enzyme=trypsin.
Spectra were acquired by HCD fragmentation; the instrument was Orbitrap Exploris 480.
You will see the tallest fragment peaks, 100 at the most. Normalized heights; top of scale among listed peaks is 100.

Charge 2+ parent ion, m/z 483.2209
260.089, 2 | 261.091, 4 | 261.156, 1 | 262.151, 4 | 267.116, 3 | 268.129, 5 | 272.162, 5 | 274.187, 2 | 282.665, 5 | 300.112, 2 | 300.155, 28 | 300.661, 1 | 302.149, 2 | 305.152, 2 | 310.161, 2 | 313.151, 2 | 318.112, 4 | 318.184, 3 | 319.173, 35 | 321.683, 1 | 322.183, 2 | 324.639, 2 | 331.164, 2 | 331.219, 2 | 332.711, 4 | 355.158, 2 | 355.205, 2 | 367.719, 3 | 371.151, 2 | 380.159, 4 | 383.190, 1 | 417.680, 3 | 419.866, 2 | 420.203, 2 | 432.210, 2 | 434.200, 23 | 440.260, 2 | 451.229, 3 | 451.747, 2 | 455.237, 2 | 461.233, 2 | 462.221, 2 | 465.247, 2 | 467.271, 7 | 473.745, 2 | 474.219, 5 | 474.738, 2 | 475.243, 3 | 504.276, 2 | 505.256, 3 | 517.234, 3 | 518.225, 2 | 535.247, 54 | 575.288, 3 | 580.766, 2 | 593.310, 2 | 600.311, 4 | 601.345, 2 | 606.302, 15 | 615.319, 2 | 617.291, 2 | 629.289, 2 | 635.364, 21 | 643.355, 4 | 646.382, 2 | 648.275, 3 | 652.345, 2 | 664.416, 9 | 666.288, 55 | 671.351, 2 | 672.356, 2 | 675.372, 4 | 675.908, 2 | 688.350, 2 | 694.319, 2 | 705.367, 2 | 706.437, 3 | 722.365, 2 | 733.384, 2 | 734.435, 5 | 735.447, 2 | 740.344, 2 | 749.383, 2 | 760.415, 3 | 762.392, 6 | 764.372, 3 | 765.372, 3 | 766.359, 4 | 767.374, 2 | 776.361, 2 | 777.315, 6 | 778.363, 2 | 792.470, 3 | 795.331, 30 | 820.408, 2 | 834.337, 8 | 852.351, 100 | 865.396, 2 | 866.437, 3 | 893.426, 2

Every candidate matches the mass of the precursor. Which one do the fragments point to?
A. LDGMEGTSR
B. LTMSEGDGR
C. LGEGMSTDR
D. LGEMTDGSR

Answer: D, LGEMTDGSR.

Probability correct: 0.99
Fragment ions: 262.151: y2; 319.173: y3; 434.200: y4; 535.247: y5; 268.129: y5^2+; 666.288: y6; 795.331: y7; 852.351: y8; 300.155: b3; 302.149: y3-NH3; 517.234: y5-H2O; 518.225: y5-NH3; 648.275: y6-H2O; 324.639: y6-H2O^2+; 777.315: y7-H2O; 834.337: y8-H2O; 272.162: a3; 474.219: p-H2O^2+; 260.089: int(DGS); 261.091: int(EM); 318.112: int(GEM)